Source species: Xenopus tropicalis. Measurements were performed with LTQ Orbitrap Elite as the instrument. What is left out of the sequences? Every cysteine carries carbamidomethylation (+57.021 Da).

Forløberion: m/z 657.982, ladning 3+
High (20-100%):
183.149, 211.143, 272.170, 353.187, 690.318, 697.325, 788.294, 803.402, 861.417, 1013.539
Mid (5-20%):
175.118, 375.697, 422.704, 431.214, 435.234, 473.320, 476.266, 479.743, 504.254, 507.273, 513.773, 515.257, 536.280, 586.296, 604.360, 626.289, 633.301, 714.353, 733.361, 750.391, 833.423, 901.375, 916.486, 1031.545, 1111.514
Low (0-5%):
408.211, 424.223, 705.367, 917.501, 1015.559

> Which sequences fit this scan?
RKN(deam)DAFQPLLGES(ph)YPR (confidence 0.99)

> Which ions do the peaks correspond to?
175.118 (y(1)), 183.149 (int(PL-CO)), 211.143 (int(PL)), 272.170 (y(2)), 422.704 (b(7)-NH3^2), 431.214 (b(7)^2), 435.234 (y(3)), 479.743 (b(8)^2), 504.254 (y(4)-H3PO4), 507.273 (y(9)-H3PO4^2), 515.257 (b(4)), 536.280 (b(9)^2), 586.296 (b(5)), 633.301 (y(5)-H3PO4), 690.318 (y(6)-H3PO4), 705.367 (a(6)), 733.361 (b(6)), 788.294 (y(6)), 803.402 (y(7)-H3PO4), 833.423 (a(7)), 861.417 (b(7)), 901.375 (y(7)), 916.486 (y(8)-H3PO4), 917.501 (y(8)-H3PO4 13C), 1013.539 (y(9)-H3PO4), 1111.514 (y(9))